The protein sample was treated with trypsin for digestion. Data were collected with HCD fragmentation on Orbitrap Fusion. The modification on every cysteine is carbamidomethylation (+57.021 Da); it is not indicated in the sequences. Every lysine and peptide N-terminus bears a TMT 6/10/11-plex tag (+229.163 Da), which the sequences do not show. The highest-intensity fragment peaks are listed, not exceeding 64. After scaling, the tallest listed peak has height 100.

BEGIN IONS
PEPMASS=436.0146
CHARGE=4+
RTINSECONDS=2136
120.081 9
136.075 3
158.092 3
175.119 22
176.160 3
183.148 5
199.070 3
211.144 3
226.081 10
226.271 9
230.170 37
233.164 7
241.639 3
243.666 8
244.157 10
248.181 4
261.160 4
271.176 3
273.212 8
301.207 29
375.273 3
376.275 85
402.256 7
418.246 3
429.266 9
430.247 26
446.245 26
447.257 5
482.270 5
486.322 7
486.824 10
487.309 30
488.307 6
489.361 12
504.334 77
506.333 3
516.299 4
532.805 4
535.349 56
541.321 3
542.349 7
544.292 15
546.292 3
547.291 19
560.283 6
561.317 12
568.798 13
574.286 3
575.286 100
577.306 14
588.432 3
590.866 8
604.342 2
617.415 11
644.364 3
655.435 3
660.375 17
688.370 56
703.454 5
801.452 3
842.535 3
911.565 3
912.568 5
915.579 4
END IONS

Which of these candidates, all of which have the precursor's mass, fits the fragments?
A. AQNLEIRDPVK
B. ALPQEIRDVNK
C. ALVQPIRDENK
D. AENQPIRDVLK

Answer: D (AENQPIRDVLK). Counting the matched b and y ions gives 3 for A, 3 for B, 3 for C and 10 for D.

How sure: high
Annotation:
230.170 tag ion
273.212 a1
301.207 b1
376.275 y1
402.256 a2
430.247 b2
482.270 int. PIRD
486.824 y6^2
489.361 y2
516.299 a3
535.349 y7^2
544.292 b3
568.798 b8-17^2
577.306 b8^2
588.432 y3
590.866 y8-17^2
703.454 y4
842.535 y5-17